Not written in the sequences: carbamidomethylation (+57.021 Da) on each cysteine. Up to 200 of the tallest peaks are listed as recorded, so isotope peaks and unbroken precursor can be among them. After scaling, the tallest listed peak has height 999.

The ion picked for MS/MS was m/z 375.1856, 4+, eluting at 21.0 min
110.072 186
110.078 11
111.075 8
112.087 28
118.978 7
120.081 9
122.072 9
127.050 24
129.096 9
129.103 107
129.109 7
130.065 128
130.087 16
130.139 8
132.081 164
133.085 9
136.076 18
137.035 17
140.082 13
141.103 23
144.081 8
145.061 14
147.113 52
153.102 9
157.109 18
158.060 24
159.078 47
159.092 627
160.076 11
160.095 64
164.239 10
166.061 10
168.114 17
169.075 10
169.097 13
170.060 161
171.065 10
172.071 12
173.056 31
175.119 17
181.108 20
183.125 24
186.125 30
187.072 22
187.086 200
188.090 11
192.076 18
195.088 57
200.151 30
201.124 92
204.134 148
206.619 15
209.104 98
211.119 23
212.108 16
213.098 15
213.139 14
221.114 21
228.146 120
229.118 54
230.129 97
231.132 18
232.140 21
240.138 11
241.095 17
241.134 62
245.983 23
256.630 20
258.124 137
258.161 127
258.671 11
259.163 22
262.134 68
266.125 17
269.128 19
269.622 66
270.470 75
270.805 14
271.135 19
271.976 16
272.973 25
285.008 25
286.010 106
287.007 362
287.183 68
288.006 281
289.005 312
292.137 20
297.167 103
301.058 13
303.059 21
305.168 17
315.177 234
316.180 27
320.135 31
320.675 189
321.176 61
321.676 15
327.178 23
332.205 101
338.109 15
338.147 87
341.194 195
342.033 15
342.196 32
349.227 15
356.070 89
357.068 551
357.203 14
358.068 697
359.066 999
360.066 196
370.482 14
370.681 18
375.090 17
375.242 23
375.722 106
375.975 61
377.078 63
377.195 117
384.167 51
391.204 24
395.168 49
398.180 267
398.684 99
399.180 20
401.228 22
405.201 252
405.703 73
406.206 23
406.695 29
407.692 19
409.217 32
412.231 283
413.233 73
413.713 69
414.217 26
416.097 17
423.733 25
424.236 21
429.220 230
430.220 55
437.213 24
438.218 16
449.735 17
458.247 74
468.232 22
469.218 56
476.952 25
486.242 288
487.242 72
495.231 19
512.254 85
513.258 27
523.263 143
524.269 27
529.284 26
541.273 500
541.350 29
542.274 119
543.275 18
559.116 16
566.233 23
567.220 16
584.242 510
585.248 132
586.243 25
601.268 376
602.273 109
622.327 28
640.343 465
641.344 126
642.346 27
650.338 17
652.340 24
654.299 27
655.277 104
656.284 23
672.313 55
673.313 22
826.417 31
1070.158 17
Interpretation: RASNGDAWVEAHGK
Assignment confidence: confident, 99%
Could also be: -
Mods: none | Theoretical neutral mass: 1496.7120 Da | Precursor mass error: +0.8 ppm | Intensity explained: 53% | Cleavages seen: 12 of 13 | Source protein: Stress-70 protein, mitochondrial (HSPA9, P38646) | Residues the ladder does not order: R1-A2
Annotated peaks:
m/z 147.113: y1
m/z 204.134: y2
m/z 341.194: y3
m/z 412.231: y4
m/z 206.619: y4(2+)
m/z 541.273: y5
m/z 640.343: y6
m/z 320.675: y6(2+)
m/z 826.417: y7
m/z 413.713: y7(2+)
m/z 228.146: b2
m/z 315.177: b3
m/z 429.220: b4
m/z 486.242: b5
m/z 601.268: b6
m/z 129.103: y1-H2O
m/z 130.087: y1-NH3
m/z 186.125: y2-H2O
m/z 523.263: y5-H2O
m/z 262.134: y5-H2O(2+)
m/z 622.327: y6-H2O
m/z 405.201: y7-NH3(2+)
m/z 211.119: b2-NH3
m/z 297.167: b3-H2O
m/z 468.232: b5-H2O
m/z 469.218: b5-NH3
m/z 584.242: b6-NH3
m/z 654.299: b7-H2O
m/z 655.277: b7-NH3
m/z 200.151: a2
m/z 287.183: a3
m/z 401.228: a4
m/z 458.247: a5
m/z 370.681: p-H2O(4+)
m/z 145.061: internal GD-CO
m/z 159.078: internal AS
m/z 172.071: internal NG
m/z 173.056: internal GD
m/z 181.108: internal AH-CO
m/z 187.072: internal DA
m/z 195.088: internal HG
m/z 201.124: internal VE-CO
m/z 209.104: internal AH
m/z 229.118: internal VE
m/z 230.129: internal AW-CO
m/z 258.124: internal AW
m/z 266.125: internal AHG
m/z 320.135: internal EAH-H2O
m/z 338.147: internal EAH
m/z 395.168: internal EAHG
m/z 437.213: internal VEAH
m/z 110.072: immonium H
m/z 112.087: immonium R-NH3
m/z 159.092: immonium W
m/z 111.075: immonium H 13C
m/z 160.095: immonium W 13C
m/z 231.132: internal AW-CO 13C
m/z 316.180: b3 13C
m/z 321.176: y6(2+) 13C
m/z 321.676: y6(2+) 13C2
m/z 342.196: y3 13C
m/z 405.703: y7-NH3(2+) 13C
m/z 406.206: y7-NH3(2+) 13C2
m/z 413.233: y4 13C
m/z 414.217: y7(2+) 13C
m/z 430.220: b4 13C
m/z 487.242: b5 13C
m/z 524.269: y5-H2O 13C
m/z 542.274: y5 13C
m/z 543.275: y5 13C2
m/z 585.248: b6-NH3 13C
m/z 602.273: b6 13C
m/z 641.344: y6 13C
m/z 642.346: y6 13C2
m/z 656.284: b7-NH3 13C

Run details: The sample was obtained from Homo sapiens. The peptide ions were fragmented by HCD.